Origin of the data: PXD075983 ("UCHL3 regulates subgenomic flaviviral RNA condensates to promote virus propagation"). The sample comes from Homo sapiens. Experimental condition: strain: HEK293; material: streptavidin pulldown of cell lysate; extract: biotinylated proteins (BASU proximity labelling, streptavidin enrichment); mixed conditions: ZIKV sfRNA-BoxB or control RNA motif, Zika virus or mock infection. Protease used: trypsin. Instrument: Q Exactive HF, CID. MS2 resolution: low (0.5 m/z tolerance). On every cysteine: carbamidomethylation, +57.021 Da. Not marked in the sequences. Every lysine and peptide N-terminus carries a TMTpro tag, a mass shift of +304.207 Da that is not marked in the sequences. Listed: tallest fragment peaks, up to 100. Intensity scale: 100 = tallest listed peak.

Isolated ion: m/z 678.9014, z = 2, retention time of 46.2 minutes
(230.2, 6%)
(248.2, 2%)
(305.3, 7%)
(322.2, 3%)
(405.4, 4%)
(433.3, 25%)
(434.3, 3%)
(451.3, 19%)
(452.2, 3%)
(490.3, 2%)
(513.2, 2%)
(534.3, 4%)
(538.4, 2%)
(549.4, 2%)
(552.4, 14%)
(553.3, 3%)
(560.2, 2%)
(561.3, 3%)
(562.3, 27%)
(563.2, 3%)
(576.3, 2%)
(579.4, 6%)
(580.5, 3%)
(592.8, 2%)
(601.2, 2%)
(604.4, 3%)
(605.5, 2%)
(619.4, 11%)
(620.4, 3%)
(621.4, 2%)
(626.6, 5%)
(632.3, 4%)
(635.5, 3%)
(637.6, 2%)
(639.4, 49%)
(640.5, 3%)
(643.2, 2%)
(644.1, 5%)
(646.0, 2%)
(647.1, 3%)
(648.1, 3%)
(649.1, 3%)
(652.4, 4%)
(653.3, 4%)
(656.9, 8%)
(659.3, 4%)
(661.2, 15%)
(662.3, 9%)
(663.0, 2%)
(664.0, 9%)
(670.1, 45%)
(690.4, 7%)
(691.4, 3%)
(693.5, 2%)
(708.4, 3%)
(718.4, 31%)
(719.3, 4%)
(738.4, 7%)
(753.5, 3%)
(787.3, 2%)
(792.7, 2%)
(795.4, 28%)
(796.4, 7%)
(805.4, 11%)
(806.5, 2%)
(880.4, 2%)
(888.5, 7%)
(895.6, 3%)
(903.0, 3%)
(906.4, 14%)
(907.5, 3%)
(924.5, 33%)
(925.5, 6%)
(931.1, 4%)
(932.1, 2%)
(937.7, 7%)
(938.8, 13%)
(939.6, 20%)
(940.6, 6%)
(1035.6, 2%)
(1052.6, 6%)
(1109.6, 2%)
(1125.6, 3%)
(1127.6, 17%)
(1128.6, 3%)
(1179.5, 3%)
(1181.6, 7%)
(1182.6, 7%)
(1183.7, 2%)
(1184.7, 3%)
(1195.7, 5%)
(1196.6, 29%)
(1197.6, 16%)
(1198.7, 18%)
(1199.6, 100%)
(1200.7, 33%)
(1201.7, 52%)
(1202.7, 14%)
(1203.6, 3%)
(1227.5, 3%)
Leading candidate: QEGVSTK
Estimated confidence: 99%
Close rivals: n/a
Modified residues: only the fixed ones; Chemical formula: C46[13C]14H103N11[15N]4O19; Monoisotopic mass: 1355.7906 Da; Precursor mass error: -1.7 ppm; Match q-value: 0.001; Organism: Homo sapiens; Observed mass: 1355.788 Da
Fragment assignments:
y3	639.4
p-18^2	670.1
y6	924.5
b4	718.4
y5	795.4
b2	562.3
b1	433.3
y1	451.3
b6	906.4
y2	552.4
b5	805.4
b3	619.4
a4	690.4
y5 M+1	796.4
b6-18	888.5
y4	738.4
y6 M+1	925.5
b4 M+1	719.3
a1	405.4
b2 M+1	563.2
y1 M+1	452.2
y2 M+1	553.3
y3 M+1	640.5
b3 M+1	620.4
b5 M+1	806.5
b3-18	601.2